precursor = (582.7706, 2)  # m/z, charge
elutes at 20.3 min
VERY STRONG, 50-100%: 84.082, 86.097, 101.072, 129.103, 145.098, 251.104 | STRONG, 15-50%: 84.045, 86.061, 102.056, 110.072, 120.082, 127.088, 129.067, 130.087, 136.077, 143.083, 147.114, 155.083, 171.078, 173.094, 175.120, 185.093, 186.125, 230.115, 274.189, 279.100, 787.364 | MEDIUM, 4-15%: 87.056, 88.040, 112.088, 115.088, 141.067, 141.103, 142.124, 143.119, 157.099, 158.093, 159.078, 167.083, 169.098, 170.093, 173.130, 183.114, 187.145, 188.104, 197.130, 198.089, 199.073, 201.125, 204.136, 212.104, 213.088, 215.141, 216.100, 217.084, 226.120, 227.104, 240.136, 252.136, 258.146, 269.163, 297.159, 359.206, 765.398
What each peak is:
* 84.045 = immonium E-18
* 88.040 = a1
* 102.056 = immonium E
* 112.088 = immonium R-17
* 136.077 = immonium Y
* 158.093 = y1-17
* 175.120 = y1
* 251.104 = a2
* 279.100 = b2
* 359.206 = y3
* 787.364 = y7
Peptide candidates:
#1 DYVPSEDSPR, probability 90%
Mods: none | Chemical formula: C49H73N13O20 | Theoretical neutral mass: 1163.5095 Da | Explained intensity: 23% | Bonds covered: 4 of 9 | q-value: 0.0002 | Organism: Rattus norvegicus | Precursor neutral mass: 1163.527 Da | Order taken from the database: D1-Y2, P4-D7, S8-P9

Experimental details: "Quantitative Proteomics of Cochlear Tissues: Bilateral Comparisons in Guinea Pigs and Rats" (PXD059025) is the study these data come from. Species in the dataset: Rattus norvegicus and Cavia porcellus. Experimental condition: run type: fraction series; material: cochlea (whole tissue); health: healthy; extract: SDS-PAGE in-gel trypsin digest; fraction: gel slice 2. The protease here was trypsin. Data were collected with HCD fragmentation on Q Exactive.